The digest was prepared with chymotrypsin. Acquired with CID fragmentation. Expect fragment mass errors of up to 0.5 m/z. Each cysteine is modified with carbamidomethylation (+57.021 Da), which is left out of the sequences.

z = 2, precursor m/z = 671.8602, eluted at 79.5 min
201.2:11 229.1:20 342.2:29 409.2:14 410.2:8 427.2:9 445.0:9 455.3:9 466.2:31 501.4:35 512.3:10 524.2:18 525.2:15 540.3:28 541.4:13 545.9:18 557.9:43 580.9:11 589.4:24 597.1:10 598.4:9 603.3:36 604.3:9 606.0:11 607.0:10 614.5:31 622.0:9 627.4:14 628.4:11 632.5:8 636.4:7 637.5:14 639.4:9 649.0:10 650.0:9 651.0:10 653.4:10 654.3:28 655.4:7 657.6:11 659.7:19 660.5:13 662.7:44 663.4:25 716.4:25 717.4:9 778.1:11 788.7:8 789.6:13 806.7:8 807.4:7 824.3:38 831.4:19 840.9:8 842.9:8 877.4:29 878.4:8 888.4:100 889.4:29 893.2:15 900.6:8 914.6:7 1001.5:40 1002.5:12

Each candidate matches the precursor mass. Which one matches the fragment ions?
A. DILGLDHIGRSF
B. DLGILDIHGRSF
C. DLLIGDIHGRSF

Answer: C
Matched b and y ion counts: 15 for A, 13 for B and 19 for C.

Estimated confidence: 99%
Ion assignments: 229.1 b2, 342.2 b3, 409.2 y3, 427.2 a4, 455.3 b4, 466.2 y4, 501.4 y9++, 512.3 b5, 557.9 y10++, 603.3 y5, 604.3 y5 isotope, 614.5 y11++, 627.4 b6, 662.7 prec-H2O++, 716.4 y6, 717.4 y6 isotope, 831.4 y7, 877.4 b8, 878.4 b8 isotope, 888.4 y8, 889.4 y8 isotope, 1001.5 y9, 1002.5 y9 isotope